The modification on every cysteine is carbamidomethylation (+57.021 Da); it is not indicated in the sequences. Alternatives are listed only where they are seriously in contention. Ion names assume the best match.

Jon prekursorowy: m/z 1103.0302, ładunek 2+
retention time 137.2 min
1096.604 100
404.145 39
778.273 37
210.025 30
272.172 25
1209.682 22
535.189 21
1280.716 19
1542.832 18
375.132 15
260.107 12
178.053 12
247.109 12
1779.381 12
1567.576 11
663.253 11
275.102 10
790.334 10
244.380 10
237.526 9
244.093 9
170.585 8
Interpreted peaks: 272.172 [y2], 1096.604 [y9], 1209.682 [y10], 1280.716 [y11], 1542.832 [y13], 275.102 [b2], 404.145 [b3], 535.189 [b4], 663.253 [b5], 778.273 [b6], 247.109 [a2], 244.093 [int(QD)], 260.107 [int(MQ)], 375.132 [int(MQD)]
Best match: [-17.0265]-QYEMQDFALPDLELEKPR
Confidence: 0.99
Mods: cyclisation to pyroglutamate on the N-terminus
Chemical formula: C99H149N23O32S
Explained intensity: 78%
Bond coverage: 9 of 17
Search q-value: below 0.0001
Protein: Rhodanese domain-containing protein (LtaPh_3035700, A0A640KTV9)
Protein positions: 215-232
Species: Leishmania tarentolae

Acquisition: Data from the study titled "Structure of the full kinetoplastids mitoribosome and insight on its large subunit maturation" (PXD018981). Organisms in this study: Leishmania tarentolae and Trypanosoma cruzi cruzi. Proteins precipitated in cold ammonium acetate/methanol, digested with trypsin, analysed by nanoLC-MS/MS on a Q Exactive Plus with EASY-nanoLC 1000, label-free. The digestion used trypsin.